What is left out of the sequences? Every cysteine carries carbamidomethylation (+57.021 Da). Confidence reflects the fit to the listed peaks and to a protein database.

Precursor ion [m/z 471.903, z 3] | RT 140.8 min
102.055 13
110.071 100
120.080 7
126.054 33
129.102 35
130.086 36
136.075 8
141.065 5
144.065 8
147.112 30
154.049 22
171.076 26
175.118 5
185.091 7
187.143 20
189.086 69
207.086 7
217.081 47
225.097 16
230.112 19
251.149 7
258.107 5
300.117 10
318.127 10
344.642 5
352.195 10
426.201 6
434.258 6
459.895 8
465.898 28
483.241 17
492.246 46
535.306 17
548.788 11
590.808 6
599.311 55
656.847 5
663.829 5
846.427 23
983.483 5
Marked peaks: y1 +K at 147.112, y4 +SSL at 434.258, y5 +T at 535.306, y8 +SSH at 846.427, y9 +H at 983.483, y9²⁺ at 492.246, y10²⁺ +I at 548.788, y11²⁺ +T at 599.311, y12²⁺ +E at 663.829, b2 +SE at 217.081, b3 +T at 318.127, y1-H2O at 129.102, y1-NH3 at 130.086, y9-H2O²⁺ at 483.241, b3-H2O at 300.117, a2 at 189.086, p-H2O³⁺ at 465.898, internal-HS-H2O at 207.086, internal-HS at 225.097, internal-IH at 251.149, internal-TIH at 352.195, imm. E at 102.055, imm. H at 110.071
Proposed peptide: SETIHSSHTSSLK - firm
Mods: none; Formula: C58H96N18O23; Monoisotopic mass: 1412.6896 Da; Bond coverage: 8 of 12; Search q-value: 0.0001; From protein: Bm5950, isoform a (Bm5950, A0A0J9XPZ5); Protein positions: 377-389; Species: Brugia malayi; Observed mass: 1412.687 Da; Order taken from the database: S6-H8, S10-L12

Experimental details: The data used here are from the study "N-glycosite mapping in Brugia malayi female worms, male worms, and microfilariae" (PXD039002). The specimen is from Brugia malayi. Recorded for this sample: material: whole worms; time: adult male; treatment: PNGase F deglycosylation in 18O water; extract: total tryptic peptides (no enrichment). Enzymatic digestion was performed using trypsin. Acquisition instrument: Q Exactive.